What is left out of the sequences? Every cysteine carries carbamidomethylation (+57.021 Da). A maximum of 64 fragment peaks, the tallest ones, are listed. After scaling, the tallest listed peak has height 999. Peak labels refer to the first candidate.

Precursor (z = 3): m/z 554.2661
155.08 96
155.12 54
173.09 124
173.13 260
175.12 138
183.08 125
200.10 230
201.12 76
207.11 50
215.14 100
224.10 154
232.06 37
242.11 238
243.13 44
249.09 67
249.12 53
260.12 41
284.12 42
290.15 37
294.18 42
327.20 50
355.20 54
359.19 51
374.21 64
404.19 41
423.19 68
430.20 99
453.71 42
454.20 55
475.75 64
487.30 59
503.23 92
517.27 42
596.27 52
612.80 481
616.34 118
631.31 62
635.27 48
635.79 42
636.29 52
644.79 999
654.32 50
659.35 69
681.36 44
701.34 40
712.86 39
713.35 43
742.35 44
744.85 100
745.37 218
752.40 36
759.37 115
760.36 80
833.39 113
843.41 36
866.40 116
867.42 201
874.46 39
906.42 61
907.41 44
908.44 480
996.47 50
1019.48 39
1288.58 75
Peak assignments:
b2-H2O	155.08
b2	173.09
b3-H2O	242.11
b3	260.12
PAD internal	284.12
b4-H2O	355.20
y3-CH4SO	359.19
y3	423.19
y8^2	503.23
y10^2	596.27
y11-CH4SO^2	612.80
y5	635.27
y11-H2O^2	635.79
y11-NH3^2	636.29
y11^2	644.79
PADDRV internal	654.32
y12^2	701.34
y13-CH4SO^2	712.86
y13-CH4SO^2 isotope	713.35
y13^2	744.85
y11	1288.58
Assignment: ATSIPADDRVPDM(+15.99)EK
Confidence in the match: 99%
Modified residues: oxidation on M13
Elemental formula: C68H113N19O27S
Theoretical neutral mass: 1659.7774 Da
Mass error: -0.6 ppm
Explained intensity: 42%
Neutral mass: 1659.776 Da
Order not shown by the fragments: A1-T2, A6-D7, D8-V10, P11-D12, M13-K15

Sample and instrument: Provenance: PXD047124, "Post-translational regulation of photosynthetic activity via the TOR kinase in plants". Organism of origin: Nicotiana benthamiana. Experimental condition: material: leaf; treatment: biotin labelling; time: 2 h; extract: streptavidin enrichment of biotinylated proteins. Digest: trypsin. Run on Q Exactive, fragmented with HCD.